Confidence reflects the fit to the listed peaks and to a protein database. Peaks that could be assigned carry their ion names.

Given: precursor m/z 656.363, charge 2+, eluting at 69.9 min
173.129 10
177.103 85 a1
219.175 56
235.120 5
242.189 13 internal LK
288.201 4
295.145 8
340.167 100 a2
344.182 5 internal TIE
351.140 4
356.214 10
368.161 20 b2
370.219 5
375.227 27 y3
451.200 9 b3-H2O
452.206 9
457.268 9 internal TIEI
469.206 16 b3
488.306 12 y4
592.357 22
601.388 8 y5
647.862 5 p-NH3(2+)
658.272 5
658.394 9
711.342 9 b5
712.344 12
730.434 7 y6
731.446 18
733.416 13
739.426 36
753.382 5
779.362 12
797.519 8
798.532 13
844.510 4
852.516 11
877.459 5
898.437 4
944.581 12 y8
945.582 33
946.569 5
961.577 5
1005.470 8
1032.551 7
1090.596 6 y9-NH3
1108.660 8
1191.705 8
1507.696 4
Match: [+57.0215]-FYTIEILKVE (moderate)
Observed mass: 1310.711 Da

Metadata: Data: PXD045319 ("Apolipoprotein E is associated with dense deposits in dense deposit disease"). The sample was sourced from Homo sapiens. Recorded for this sample: material: laser-microdissected glomeruli (FFPE kidney biopsy); clinical group: C3 glomerulonephritis. Protease used: trypsin.